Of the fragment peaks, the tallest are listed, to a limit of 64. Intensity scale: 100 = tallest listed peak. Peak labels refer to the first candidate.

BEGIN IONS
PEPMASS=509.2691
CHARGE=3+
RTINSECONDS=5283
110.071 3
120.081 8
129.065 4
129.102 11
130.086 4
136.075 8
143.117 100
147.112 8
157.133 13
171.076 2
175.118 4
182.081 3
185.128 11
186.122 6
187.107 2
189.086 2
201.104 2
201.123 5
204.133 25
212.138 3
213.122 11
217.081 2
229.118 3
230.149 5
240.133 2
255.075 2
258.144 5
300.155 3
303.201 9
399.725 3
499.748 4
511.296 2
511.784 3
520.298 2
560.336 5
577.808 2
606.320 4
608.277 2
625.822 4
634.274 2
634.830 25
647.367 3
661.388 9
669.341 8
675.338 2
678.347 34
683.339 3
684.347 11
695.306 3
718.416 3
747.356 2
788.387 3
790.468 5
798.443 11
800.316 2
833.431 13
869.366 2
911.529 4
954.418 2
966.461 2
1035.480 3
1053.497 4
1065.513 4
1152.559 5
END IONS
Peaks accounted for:
147.112	y1
204.133	y2
303.201	y3
560.336	y6
661.388	y7
798.443	y8
399.725	y8²⁺
911.529	y9
520.298	y10²⁺
577.808	y11²⁺
606.320	y12²⁺
634.830	y13²⁺
678.347	y14²⁺
258.144	b2
966.461	b9
129.102	y1-H2O
130.086	y1-NH3
186.122	y2-H2O
187.107	y2-NH3
511.296	y10-H2O²⁺
511.784	y10-NH3²⁺
625.822	y13-H2O²⁺
669.341	y14-H2O²⁺
240.133	b2-H2O
143.117	a1
230.149	a2
201.123	internal TV
110.071	imm H
Top hit: (cam)-LSGGDQLHTGTVVGK
ID confidence: 85%
Modifications: carbamidomethylation on the N-terminus
Formula: C64H108N20O23
Calculated monoisotopic mass: 1524.7896 Da
Precursor error: -2.7 ppm
Intensity explained: 66%
Bond coverage: 12 of 14
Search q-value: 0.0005
Observed mass: 1524.785 Da
Order not shown by the fragments: G10-V12

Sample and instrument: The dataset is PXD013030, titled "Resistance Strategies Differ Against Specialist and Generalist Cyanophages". Proteins were proteolysed with trypsin. The peptide ions were fragmented by HCD; the mass spectrometer was Q Exactive.